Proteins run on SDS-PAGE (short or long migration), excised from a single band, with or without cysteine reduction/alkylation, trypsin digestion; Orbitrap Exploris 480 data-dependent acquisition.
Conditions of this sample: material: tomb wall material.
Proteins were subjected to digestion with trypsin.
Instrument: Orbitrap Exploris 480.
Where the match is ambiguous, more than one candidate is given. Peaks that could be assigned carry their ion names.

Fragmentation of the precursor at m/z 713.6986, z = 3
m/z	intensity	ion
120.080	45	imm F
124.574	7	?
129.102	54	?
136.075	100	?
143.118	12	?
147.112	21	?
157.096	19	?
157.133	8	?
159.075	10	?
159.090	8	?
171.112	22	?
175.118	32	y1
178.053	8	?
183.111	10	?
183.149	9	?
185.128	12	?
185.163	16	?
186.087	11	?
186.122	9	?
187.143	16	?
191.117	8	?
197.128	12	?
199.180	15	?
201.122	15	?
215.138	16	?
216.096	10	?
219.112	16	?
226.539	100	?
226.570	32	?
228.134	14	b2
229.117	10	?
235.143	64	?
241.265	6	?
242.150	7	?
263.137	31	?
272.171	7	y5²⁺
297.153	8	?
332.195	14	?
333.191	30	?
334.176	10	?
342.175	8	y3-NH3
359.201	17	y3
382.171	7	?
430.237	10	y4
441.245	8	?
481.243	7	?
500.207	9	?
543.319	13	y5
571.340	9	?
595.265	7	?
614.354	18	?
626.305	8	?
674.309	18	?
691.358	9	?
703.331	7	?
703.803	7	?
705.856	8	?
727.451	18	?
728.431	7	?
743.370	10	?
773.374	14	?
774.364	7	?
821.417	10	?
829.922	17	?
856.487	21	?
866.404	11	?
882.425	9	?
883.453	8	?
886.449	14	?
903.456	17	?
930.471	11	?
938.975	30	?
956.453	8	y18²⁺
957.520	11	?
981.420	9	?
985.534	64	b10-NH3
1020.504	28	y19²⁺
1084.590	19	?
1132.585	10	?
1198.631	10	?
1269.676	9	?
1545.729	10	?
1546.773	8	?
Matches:
  VQLGIGVSTFTEM(+15.99)C(+57.02)GLAPSR	tentative
Neutral mass: 2138.074 Da